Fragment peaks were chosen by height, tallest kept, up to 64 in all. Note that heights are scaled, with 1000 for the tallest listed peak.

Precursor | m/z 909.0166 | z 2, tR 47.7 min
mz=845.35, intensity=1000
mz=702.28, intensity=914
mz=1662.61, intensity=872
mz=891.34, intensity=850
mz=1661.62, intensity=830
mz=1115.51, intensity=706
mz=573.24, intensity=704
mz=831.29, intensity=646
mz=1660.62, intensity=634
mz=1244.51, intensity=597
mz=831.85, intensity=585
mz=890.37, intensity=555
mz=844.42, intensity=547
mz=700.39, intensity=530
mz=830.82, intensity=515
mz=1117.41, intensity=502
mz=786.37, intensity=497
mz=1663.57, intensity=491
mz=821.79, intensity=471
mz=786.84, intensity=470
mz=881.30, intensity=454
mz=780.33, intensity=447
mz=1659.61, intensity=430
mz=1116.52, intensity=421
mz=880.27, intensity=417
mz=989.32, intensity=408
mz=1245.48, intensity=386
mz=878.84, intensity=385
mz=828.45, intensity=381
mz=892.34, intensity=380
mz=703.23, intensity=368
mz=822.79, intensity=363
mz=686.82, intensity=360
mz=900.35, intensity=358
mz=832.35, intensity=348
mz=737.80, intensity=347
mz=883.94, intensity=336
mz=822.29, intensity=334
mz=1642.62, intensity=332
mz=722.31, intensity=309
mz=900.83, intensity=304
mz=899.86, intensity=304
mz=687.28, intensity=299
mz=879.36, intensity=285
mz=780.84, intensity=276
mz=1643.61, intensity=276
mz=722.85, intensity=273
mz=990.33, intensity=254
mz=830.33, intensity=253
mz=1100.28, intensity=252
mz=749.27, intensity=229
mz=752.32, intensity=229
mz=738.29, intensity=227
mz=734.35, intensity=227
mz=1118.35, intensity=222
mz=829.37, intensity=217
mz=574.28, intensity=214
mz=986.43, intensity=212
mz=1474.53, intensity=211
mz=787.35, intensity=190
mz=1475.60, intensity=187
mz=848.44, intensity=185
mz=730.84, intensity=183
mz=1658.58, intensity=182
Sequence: [+229.1629]-LK[+229.1629]QSAEEQAQAR
Match probability: 99%
Formula: C71[13C]8H135N21[15N]2O25
Monoisotopic mass: 1816.0209 Da
Bond coverage: 6 of 11
Protein: Plectin (PLEC, Q15149)
Order not fixed by the main ion series: S4-A5, Q8-R12
Annotation: 702.28 = y6; 1115.51 = b6; 573.24 = y5; 831.29 = y7; 700.39 = b2; 1117.41 = y10; 1116.52 = b6 iso1; 989.32 = y9; 828.45 = b3; 703.23 = y6 iso1; 737.80 = y11^2+; 899.86 = parent-H2O^2+; 990.33 = y9 iso1; 1118.35 = y10 iso1; 829.37 = b3 iso1; 574.28 = y5 iso1; 986.43 = b5

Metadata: Organisms in this study: Homo sapiens and Bos taurus. Conditions of this sample: strain: MM.1S; material: cells. The sample was digested using trypsin. How were the spectra acquired? On Orbitrap Fusion Lumos, using CID. The fragment scans are low resolution (about ±0.5 m/z).